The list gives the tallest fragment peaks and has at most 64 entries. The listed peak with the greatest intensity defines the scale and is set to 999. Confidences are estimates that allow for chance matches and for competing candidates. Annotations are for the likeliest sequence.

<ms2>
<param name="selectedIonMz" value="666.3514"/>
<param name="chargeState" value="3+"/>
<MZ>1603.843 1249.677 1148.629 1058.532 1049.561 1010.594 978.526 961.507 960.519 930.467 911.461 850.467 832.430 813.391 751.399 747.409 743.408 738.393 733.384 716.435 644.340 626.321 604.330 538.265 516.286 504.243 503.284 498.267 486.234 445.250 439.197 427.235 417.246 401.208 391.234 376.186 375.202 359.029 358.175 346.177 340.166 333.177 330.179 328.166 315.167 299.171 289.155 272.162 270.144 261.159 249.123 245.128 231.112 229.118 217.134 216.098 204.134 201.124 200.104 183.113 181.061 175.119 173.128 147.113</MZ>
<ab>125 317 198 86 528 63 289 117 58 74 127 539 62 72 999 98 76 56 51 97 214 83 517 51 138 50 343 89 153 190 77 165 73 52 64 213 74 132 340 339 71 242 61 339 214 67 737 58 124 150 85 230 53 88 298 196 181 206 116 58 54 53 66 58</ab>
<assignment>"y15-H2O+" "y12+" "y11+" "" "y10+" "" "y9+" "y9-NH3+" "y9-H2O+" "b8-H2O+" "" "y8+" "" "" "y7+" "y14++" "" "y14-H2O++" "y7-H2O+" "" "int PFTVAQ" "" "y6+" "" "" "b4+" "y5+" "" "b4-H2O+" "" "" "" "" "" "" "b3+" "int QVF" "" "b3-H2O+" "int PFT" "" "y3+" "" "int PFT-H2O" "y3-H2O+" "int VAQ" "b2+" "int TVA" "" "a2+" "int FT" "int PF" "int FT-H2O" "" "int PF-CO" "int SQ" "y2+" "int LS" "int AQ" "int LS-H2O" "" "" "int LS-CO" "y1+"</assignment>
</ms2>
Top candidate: [+27.9949]-FLSQPFTVAQVFTGIEGK
Certainty: 55%
Other possibilities: FLS[+27.9949]QPFTVAQVFTGIEGK (20%); something unlisted (25%)

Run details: The sample was sourced from Sordaria macrospora. Conditions of this sample: material: mycelium; medium: biomalt maize medium (BMM), liquid; time: 3 days growth; extract: anti-TagRFP-T pulldown, in-gel tryptic digest. The digestion used trypsin. Source instrument: Q Exactive HF. Multiply charged fragments may be listed at their singly charged m/z, since the data were charge-deconvoluted.